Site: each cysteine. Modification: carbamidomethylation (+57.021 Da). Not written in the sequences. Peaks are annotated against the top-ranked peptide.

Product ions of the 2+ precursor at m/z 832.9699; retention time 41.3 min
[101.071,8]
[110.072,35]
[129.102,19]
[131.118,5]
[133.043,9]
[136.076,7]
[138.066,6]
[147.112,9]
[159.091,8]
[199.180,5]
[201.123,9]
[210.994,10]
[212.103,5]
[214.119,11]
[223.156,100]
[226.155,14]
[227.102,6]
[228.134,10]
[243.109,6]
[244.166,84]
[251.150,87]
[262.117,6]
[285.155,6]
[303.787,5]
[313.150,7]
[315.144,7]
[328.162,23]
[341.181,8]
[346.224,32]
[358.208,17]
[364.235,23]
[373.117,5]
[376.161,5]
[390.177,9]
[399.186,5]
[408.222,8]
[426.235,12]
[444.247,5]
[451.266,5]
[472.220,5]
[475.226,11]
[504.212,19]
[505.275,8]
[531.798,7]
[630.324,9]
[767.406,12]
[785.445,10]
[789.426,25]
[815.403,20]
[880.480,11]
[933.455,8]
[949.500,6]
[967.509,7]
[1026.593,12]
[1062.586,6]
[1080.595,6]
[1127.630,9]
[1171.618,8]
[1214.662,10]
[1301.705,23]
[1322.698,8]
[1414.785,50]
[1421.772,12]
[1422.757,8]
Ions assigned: 101.071 imm(Q), 110.072 imm(H), 129.102 y1-H2O+, 147.112 y1+, 201.123 int. IS, 214.119 int. NV, 223.156 a2+, 226.155 y2-H2O+, 243.109 int. QN, 244.166 y2+, 251.150 b2+, 346.224 b3-H2O+, 364.235 b3+, 451.266 b4+, 531.798 b11-H2O++, 767.406 b8+, 785.445 y7+, 880.480 b9+, 949.500 b10-H2O+, 967.509 b10+, 1026.593 y10+, 1062.586 b11-H2O+, 1080.595 b11+, 1127.630 y11+, 1214.662 y12+, 1301.705 y13+, 1322.698 b13+, 1414.785 y14+, 1421.772 b14+
Interpretation: HIISSTGALSLQNVPK (prob. 0.99)
Chemical formula: C73H125N21O23; Monoisotopic mass: 1663.9257 Da; Explained intensity: 66%; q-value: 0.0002; Protein match: Dihydrolipoyl dehydrogenase (LOC116287806, A0A6P8H1U8); Stretches of unproven order: H1-I2, G7-A8, Q12-N13

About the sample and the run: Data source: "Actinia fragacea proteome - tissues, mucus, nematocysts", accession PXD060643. The sample was sourced from Actinia fragacea. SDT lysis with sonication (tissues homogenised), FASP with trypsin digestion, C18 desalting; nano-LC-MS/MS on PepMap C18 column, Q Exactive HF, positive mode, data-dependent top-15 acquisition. The digesting enzyme was trypsin. Measured on Q Exactive HF (HCD).